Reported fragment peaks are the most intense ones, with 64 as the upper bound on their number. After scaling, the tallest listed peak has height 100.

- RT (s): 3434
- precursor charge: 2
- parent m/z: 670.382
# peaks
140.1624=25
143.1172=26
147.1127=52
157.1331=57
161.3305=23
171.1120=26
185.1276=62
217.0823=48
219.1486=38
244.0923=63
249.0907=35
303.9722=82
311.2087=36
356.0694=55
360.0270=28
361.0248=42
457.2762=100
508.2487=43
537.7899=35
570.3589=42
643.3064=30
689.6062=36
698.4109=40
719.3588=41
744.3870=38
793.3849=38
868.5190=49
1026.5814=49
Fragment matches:
147.1127  y1
157.1331  a2
185.1276  b2
457.2762  y5
570.3589  y6
698.4109  y7
868.5190  y9
1026.5814  y11
Peptide candidates:
- LAEGTGLQIPAAAK, very high
Modifications: none; Theoretical neutral mass: 1338.7507 Da; Matched intensity: 36%; Cleavages seen: 7 of 13; Protein match: RNA-binding motif protein 39b (rbm39b, Q58ER0); Residues: 377-390; Measured neutral mass: 1338.749 Da

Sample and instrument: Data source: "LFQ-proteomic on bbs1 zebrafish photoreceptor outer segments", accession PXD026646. Organism(s): Danio rerio. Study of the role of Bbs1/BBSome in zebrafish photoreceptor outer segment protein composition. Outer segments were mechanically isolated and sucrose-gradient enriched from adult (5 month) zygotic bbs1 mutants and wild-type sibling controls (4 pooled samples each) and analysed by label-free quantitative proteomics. Conditions of this sample: material: photoreceptor outer segments (retina); genotype: bbs1 knockout; time: adult, 5 months; extract: sucrose gradient enriched outer segments. Protein cleavage by trypsin. Peptides were fragmented with HCD and the spectra were recorded on Q Exactive HF.